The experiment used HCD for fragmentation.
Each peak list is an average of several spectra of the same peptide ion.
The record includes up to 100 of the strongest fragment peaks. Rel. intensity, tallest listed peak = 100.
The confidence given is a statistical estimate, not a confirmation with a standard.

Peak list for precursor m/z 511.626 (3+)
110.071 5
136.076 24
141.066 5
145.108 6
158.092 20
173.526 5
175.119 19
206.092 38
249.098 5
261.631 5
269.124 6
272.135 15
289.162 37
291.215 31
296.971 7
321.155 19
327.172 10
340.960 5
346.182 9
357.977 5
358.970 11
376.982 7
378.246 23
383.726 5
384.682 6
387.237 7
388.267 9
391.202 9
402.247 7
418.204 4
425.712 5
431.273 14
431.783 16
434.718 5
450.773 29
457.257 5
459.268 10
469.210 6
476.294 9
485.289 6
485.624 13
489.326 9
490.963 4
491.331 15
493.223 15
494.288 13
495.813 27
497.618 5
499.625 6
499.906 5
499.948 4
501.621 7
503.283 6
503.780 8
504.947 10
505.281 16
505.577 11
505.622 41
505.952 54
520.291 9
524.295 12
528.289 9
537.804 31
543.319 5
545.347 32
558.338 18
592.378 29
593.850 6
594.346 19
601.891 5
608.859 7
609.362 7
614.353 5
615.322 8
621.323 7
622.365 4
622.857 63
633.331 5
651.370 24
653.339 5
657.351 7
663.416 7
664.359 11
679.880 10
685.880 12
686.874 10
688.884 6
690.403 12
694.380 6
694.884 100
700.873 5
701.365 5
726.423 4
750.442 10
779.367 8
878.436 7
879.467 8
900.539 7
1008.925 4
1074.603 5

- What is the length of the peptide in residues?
  It has 11 residues.

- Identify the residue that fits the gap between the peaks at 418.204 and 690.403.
  The peaks are 272.199 apart, matching lysine (K) with an iTRAQ 4-plex tag with residue mass 272.197.

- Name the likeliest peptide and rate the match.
  [+144.1021]-SNLSSPIK[+144.1021]ENR 99%

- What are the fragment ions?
  622.857,b9(2+)
505.952,precursor-17(3+)
505.622,precursor-18(3+)
289.162,y2
537.804,y8(2+)
450.773,y6(2+)
651.370,y10(2+)
158.092,y1-17
594.346,y9(2+)
175.119,y1
558.338,b8(2+)
272.135,y2-17
431.273,a3
494.288,y7(2+)
690.403,y4
459.268,b3
679.880,b10(2+)
528.289,b4-18
346.182,b2
615.322,b5-18
900.539,y6
402.247,y5(2+)
145.108,tag ion
633.331,b5
1074.603,y8
418.204,y3
726.423,internal PIK[+144.1021]EN

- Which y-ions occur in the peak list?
  y1, y2, y3, y4, y5, y6, y7, y8, y9 and y10.

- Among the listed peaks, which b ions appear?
  b2, b3, b5, b8, b9 and b10.